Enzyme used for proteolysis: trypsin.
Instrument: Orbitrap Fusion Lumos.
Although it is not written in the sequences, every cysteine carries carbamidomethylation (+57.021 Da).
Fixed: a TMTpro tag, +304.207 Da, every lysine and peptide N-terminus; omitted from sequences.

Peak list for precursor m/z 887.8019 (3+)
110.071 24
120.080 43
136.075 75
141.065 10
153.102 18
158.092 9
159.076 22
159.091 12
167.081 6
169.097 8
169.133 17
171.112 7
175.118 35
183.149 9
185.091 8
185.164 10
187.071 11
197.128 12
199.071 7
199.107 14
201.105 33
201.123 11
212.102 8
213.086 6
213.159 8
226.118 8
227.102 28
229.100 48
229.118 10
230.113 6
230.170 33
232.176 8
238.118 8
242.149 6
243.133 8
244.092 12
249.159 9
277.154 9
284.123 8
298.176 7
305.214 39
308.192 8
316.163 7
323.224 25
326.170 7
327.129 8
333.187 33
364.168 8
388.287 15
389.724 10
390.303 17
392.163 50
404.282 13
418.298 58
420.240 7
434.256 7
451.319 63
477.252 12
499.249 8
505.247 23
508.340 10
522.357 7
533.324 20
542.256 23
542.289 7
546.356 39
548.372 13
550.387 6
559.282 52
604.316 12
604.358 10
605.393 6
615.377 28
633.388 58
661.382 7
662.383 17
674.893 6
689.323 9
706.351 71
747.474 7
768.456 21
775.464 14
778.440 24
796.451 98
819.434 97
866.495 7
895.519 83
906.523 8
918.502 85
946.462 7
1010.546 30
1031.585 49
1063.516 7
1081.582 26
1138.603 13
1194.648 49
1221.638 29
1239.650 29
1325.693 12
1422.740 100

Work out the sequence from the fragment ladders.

The precursor, m/z 887.8019 with charge state 3+, has neutral mass 2660.384 Da.

From a start of water plus a proton (19.018), the y ions read from the C-terminal end:
y1 175.118: +156.100 = R
y3 333.187: +158.069 = a gap that may be A + S, or G + T (this step gives no order)
y5 559.282: +226.095 = a gap that may be E + P (this step gives no order)
y6 706.351: +147.069 = F
y7 819.434: +113.083 = L/I
y8 918.502: +99.068 = V
y9 1031.585: +113.083 = L/I
y10 1194.648: +163.063 = Y
y11 1325.693: +131.045 = M
y12 1422.740: +97.047 = P
The whole peptide (MH+) lies 1238.65 above the last y ion, matching a stretch that the mass alone does not identify

For the b series, read from the N-terminus and start from a proton (1.007):
b1 418.298: +417.291 = L/I with the terminal +304.21
b2 546.356: +128.058 = Q
b3 633.388: +87.032 = S
b4 796.451: +163.063 = Y
b5 895.519: +99.068 = V
b6 1010.546: +115.027 = a mass that would fit D
b7 1081.582: +71.036 = A
b8 1138.603: +57.021 = G
b9 1239.650: +101.047 = T

Together the steps give LQSYV[115.027]AGTPMYLVLF[226.095][158.069]R, with each open stretch written as its mass. I and L are not distinguished.

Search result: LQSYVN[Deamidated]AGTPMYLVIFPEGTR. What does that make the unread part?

N[Deamidated] accounts for the 115.027 gap (calc. 115.027).
PE accounts for the 226.095 gap (calc. 226.095).
GT accounts for the 158.069 gap (calc. 158.069).
The peptide's calculated mass is 2660.384 Da.

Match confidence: 99%
Annotated peaks:
F immonium 120.080
Y immonium 136.075
int(GT-H2O) 141.065
y1-NH3 158.092
int(GT) 159.076
int(TP-CO) 171.112
y1 175.118
int(LV-CO) 185.164
int(N[Deamidated]A) 187.071
int(TP) 199.107
int(PM-CO) 201.105
int(AGT-H2O) 212.102
int(LV) 213.159
int(PE) 227.102
int(PM) 229.100
int(AGT) 230.113
int(N[Deamidated]AG) 244.092
int(YL-CO) 249.159
int(YL) 277.154
int(PEG) 284.123
whole tag 305.214
y3-NH3 316.163
y3 333.187
a1 390.303
int(PMY) 392.163
b1 418.298
int(PMYL) 505.247
y5-NH3 542.256
b2 546.356
y5 559.282
int(PMYLV) 604.316
a3 605.393
b3-H2O 615.377
b3 633.388
y6-NH3 689.323
y6 706.351
a4 768.456
b4-H2O 778.440
b4 796.451
y7 819.434
b5 895.519
y8 918.502
b6 1010.546
y9 1031.585
b7 1081.582
b8 1138.603
y10 1194.648
b9-H2O 1221.638
b9 1239.650
y11 1325.693
y12 1422.740